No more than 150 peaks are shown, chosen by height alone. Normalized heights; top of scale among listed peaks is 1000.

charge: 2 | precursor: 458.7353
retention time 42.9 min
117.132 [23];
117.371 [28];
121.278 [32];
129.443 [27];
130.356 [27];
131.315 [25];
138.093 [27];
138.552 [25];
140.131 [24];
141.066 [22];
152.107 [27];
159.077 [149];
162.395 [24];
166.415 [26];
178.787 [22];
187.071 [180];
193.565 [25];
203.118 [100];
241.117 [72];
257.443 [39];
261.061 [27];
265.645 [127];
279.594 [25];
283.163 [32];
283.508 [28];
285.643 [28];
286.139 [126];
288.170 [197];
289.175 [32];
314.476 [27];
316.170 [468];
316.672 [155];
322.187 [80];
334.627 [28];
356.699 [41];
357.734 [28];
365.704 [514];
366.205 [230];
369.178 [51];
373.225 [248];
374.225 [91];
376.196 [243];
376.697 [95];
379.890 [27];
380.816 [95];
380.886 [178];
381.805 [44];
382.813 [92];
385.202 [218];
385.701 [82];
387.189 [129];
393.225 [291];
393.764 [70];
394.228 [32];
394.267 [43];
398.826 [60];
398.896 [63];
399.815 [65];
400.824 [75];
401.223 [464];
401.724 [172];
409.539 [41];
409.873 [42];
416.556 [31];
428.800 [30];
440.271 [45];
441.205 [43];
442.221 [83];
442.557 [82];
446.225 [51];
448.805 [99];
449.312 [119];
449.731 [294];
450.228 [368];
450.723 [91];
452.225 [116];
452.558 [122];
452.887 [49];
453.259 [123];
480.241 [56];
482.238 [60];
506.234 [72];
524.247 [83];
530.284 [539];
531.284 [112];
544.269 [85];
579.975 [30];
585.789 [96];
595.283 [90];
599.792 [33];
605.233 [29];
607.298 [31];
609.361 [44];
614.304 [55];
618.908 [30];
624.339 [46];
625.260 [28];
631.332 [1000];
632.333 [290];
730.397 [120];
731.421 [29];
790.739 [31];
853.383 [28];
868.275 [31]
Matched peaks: 159.077 a2, 187.071 b2, 265.645 y4 2+, 286.139 b3, 316.170 y5 2+, 316.672 y5 2+ 13C, 322.187 y2, 356.699 y6-H2O 2+, 365.704 y6 2+, 366.205 y6 2+ 13C, 369.178 b4-H2O, 376.196 b7 2+, 376.697 b7 2+ 13C, 387.189 b4, 393.225 y3, 394.228 y3 13C, 401.223 y7 2+, 401.724 y7 2+ 13C, 449.731 parent-H2O 2+, 450.228 parent-NH3 2+, 506.234 b5-H2O, 524.247 b5, 530.284 y4, 531.284 y4 13C, 595.283 b6, 614.304 y5-NH3, 631.332 y5, 632.333 y5 13C, 730.397 y6
Ranked matches: {"DAVTHARF": 0.99}
Mods: none; Precursor mass error: -0.2 ppm; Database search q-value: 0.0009; Protein: Golgi-specific brefeldin A-resistance guanine nucleotide exchange factor 1 (GBF1, Q92538); Measured neutral mass: 915.456 Da

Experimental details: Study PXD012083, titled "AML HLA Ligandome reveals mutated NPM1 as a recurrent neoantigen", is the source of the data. Sample from Homo sapiens. Conditions of this sample: material: peripheral blood mononuclear cells; clinical group: acute myeloid leukemia; extract: HLA-bound peptides (immunoprecipitation). The peptides were not produced by a protease digestion step. Precursors were fragmented using CID.